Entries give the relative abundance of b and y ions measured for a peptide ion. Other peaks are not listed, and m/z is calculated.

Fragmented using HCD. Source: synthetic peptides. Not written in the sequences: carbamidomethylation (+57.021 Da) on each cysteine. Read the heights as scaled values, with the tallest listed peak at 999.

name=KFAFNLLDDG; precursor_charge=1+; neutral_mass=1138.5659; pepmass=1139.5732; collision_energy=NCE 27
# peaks
347.21[100] b3+
419.18[50] y4+
494.28[360] b4+
532.26[60] y5+
608.32[210] b5+
646.30[70] y6+
721.40[749] b6+
793.37[100] y7+
834.49[999] b7+
864.41[50] y8+
949.51[959] b8+
1011.48[80] y9+
1064.54[799] b9+

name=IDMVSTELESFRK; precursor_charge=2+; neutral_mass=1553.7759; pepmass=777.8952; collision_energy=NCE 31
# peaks
147.11[20] y1+
229.12[360] b2+
303.21[40] y2+
360.16[549] b3+
450.28[30] y3+
459.23[80] b4+
505.27[30] y8++
537.31[180] y4+
546.26[20] b5+
548.79[120] y9++
598.32[220] y10++
663.84[290] y11++
666.36[170] y5+
721.35[170] y12++
776.35[20] b7+
779.44[260] y6+
908.48[210] y7+
1009.53[290] y8+
1096.56[999] y9+
1195.63[450] y10+
1326.67[80] y11+
1441.70[60] y12+

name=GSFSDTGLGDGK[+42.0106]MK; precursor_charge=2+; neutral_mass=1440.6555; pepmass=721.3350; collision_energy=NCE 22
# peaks
145.06[20] b2+
147.11[80] y1+
278.15[180] y2+
292.13[40] b3+
379.16[160] b4+
494.19[130] b5+
505.28[150] y4+
575.77[50] y11++
595.24[220] b6+
620.31[160] y5+
649.31[490] y12++
652.26[130] b7+
677.33[999] y6+
765.34[340] b8+
790.41[250] y7+
847.43[669] y8+
937.39[60] b10+
948.48[519] y9+
1063.51[390] y10+
1150.54[500] y11+
1164.52[50] b12+
1295.56[50] b13+

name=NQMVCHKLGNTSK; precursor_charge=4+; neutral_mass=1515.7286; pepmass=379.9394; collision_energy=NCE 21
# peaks
147.11[55] y1+
168.10[44] y3++
234.14[78] y2+
243.11[122] b2+
335.19[67] y3+
348.85[255] y9+++
374.15[11] b3+
374.22[55] y7++
381.87[999] y10+++
425.55[799] y11+++
442.75[189] y8++
449.24[33] y4+
468.24[189] y12+++
473.22[22] b4+
506.26[78] y5+
522.77[355] y9++
572.30[244] y10++
619.34[78] y6+
637.82[33] y11++
747.44[22] y7+

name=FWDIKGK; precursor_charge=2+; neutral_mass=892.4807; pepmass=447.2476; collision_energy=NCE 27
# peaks
147.11[20] y1+
204.13[90] y2+
332.23[120] y3+
334.15[200] b2+
373.71[90] y6++
445.31[160] y4+
449.18[90] b3+
560.34[999] y5+
746.42[420] y6+

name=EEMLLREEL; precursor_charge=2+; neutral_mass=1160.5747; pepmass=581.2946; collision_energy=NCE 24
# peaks
132.10[200] y1+
259.09[380] b2+
261.14[30] y2+
386.73[60] y6++
390.13[170] b3+
390.19[40] y3+
452.25[150] y7++
503.22[80] b4+
515.75[100] b8++
516.77[20] y8++
546.29[709] y4+
616.30[30] b5+
659.37[999] y5+
772.46[509] y6+
901.44[50] b7+
903.50[539] y7+
1030.49[100] b8+
1032.54[20] y8+

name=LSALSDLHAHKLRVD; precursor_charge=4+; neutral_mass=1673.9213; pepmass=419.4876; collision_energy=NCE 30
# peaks
201.12[80] b2+
272.16[30] b3+
315.70[10] y5++
325.85[20] y8+++
363.55[30] y9+++
384.23[20] y6++
389.21[40] y3+
430.90[30] y11+++
468.60[60] y12+++
472.28[20] b5+
488.28[180] y8++
502.30[80] y4+
544.82[220] y9++
602.33[150] y10++
630.39[80] y5+
645.85[999] y11++
702.39[470] y12++
737.91[40] y13++
767.45[130] y6+
838.49[130] y7+
975.55[30] y8+

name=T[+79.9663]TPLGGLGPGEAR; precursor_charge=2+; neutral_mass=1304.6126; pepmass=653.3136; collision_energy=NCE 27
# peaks
175.12[10] y1+
246.16[50] y2+
375.20[10] y3+
512.28[999] y11++
529.27[80] y5+
562.81[140] y12++
586.29[250] y6+
699.38[110] y7+
756.40[130] y8+
813.42[270] y9+
926.51[120] y10+
1023.56[220] y11+
1124.61[30] y12+

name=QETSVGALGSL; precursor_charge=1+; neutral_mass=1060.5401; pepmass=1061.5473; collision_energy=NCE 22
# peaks
359.16[70] b3+
389.24[80] y4+
460.28[80] y5+
517.30[569] y6+
545.26[360] b5+
602.28[130] b6+
616.37[300] y7+
673.32[470] b7+
703.40[280] y8+
786.40[999] b8+
804.45[310] y9+
843.42[440] b9+
930.45[629] b10+

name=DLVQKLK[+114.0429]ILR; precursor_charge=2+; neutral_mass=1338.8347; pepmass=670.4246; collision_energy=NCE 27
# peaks
175.12[549] y1+
229.12[669] b2+
288.20[230] y2+
328.19[430] b3+
401.29[180] y3+
442.81[120] y6++
456.25[130] b4+
506.83[539] y7++
556.37[909] y8++
584.34[100] b5+
612.91[549] y9++
697.42[250] b6+
756.51[999] y5+
884.60[789] y6+
939.56[150] b7+
1012.66[949] y7+
1165.73[220] b9+